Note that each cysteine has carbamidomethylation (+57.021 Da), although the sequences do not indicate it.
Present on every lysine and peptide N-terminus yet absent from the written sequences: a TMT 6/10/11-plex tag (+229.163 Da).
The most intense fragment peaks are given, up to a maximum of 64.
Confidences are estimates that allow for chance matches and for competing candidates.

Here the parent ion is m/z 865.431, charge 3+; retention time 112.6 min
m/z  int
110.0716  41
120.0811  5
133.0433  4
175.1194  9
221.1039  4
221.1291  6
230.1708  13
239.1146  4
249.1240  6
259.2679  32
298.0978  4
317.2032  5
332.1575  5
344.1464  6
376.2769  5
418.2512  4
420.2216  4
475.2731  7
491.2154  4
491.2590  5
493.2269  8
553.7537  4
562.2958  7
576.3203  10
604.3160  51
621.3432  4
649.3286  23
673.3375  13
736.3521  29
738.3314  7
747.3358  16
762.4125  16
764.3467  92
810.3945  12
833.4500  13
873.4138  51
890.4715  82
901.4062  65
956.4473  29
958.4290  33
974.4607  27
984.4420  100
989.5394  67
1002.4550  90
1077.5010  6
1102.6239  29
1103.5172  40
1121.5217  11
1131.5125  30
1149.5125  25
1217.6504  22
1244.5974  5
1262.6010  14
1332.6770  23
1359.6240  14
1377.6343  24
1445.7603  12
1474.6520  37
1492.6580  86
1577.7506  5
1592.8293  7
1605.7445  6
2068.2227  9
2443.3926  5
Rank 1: STGECHTFLDDIVGAISAAASSR (prob. 99%)
Theoretical neutral mass: 2593.2645 Da
Matched intensity: 84%
Cleavages seen: 20 of 22
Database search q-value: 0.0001
Source protein: Uncharacterized protein YutG (yutG, O32124)
Residues whose order the peaks leave open: A20-S22
Peak labels: 110.0716 = immonium H | 120.0811 = immonium F | 133.0433 = immonium C(cam) | 175.1194 = y1+ | 221.1039 = HT-H2O internal | 221.1291 = TF-CO internal | 230.1708 = intact tag | 239.1146 = HT internal | 249.1240 = TF internal | 298.0978 = CH internal | 317.2032 = b1+ | 332.1575 = y3-NH3+ | 344.1464 = LDD internal | 418.2512 = b2+ | 420.2216 = y4+ | 475.2731 = b3+ | 491.2154 = FLDD internal | 491.2590 = y5+ | 562.2958 = y6+ | 576.3203 = a4+ | 604.3160 = b4+ | 649.3286 = y7+ | 736.3521 = a5+ | 762.4125 = y8+ | 764.3467 = b5+ | 833.4500 = y9+ | 873.4138 = a6+ | 890.4715 = y10+ | 901.4062 = b6+ | 974.4607 = a7+ | 984.4420 = b7-H2O+ | 989.5394 = y11+ | 1002.4550 = b7+ | 1102.6239 = y12+ | 1121.5217 = a8+ | 1131.5125 = b8-H2O+ | 1149.5125 = b8+ | 1217.6504 = y13+ | 1244.5974 = b9-H2O+ | 1262.6010 = b9+ | 1332.6770 = y14+ | 1359.6240 = b10-H2O+ | 1377.6343 = b10+ | 1445.7603 = y15+ | 1474.6520 = b11-H2O+ | 1492.6580 = b11+ | 1577.7506 = a12+ | 1592.8293 = y16+ | 1605.7445 = b12+

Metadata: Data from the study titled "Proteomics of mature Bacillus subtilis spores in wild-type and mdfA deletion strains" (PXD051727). The sample was prepared from Bacillus subtilis PY79. Recorded for this sample: strain: PY79; material: mature spores; extract: high pH reversed-phase peptide fraction; fraction: 6. Proteins were proteolysed with trypsin. Mass spectrometer: Orbitrap Fusion.